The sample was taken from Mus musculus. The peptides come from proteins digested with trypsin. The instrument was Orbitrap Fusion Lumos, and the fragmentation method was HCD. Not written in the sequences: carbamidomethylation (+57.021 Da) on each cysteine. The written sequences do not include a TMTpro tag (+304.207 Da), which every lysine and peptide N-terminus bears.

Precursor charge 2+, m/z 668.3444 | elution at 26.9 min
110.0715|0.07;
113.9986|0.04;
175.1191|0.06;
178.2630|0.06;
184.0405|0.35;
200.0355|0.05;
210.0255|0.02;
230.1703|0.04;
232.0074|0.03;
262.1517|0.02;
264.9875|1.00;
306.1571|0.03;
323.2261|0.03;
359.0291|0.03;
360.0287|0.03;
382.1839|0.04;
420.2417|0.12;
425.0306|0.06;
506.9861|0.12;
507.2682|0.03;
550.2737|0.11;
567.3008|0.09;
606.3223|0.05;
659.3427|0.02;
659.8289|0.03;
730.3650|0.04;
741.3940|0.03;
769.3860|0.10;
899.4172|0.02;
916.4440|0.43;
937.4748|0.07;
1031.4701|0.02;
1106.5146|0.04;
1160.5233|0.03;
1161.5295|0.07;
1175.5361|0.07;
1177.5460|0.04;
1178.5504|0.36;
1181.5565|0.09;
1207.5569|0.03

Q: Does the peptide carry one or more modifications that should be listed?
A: No, none.

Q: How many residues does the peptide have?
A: 8 residues.

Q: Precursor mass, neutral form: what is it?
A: 1334.674 Da, found by subtracting 1.00728 from the m/z and multiplying the difference by 2.

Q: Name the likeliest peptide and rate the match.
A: DWYPAHSR, high, 99%

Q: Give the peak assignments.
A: Imm-H 110.0715, y1 175.1191, y2 262.1517, internal PAH 306.1571, y3-NH3 382.1839, b1 420.2417, y5-NH3 550.2737, y5 567.3008, b2 606.3223, p-H2O 2+ 659.3427, p-NH3 2+ 659.8289, y6 730.3650, a3 741.3940, b3 769.3860, y7-NH3 899.4172, y7 916.4440, b5 937.4748

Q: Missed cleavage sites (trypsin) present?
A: There are none.

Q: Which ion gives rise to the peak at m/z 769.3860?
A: You are looking at b3 at m/z 769.3860, which corresponds to the first 3 residues (DWY), charge 1+.

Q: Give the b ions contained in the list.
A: b1, b2, b3 and b5.

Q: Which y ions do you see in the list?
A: y1, y2, y5, y6 and y7.